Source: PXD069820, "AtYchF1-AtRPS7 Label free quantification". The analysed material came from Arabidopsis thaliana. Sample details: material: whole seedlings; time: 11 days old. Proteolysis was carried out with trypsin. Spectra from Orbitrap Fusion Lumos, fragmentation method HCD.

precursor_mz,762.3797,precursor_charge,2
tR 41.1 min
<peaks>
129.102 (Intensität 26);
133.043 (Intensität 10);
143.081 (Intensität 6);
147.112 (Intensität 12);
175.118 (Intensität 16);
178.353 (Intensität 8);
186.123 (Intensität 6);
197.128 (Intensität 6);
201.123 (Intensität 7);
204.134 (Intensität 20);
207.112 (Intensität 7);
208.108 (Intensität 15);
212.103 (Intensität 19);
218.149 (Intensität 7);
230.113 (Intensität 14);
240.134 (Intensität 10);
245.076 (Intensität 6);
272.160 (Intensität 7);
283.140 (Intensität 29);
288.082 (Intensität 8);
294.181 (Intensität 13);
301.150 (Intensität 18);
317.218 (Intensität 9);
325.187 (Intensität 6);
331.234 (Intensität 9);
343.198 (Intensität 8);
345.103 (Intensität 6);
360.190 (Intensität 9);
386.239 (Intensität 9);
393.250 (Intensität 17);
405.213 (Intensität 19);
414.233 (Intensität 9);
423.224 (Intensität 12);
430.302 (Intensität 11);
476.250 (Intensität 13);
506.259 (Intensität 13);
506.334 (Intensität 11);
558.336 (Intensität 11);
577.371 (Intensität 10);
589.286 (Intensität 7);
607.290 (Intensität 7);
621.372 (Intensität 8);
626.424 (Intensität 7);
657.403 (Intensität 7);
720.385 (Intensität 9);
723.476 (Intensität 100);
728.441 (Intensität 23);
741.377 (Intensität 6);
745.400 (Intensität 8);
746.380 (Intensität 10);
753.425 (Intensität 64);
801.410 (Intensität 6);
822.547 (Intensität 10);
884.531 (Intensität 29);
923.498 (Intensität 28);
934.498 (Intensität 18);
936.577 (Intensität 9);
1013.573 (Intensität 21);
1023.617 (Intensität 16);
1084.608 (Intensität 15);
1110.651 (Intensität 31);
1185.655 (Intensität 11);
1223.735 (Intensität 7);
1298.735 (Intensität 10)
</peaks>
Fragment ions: 129.102 y1-H2O, 147.112 y1, 186.123 y2-H2O, 204.134 y2, 288.082 b2, 317.218 y3, 345.103 b3, 405.213 y7-NH3++, 923.498 y8
Best hit: (carb)-DEGQKPFSFQIGK, 35%
Neutral mass: 1522.745 Da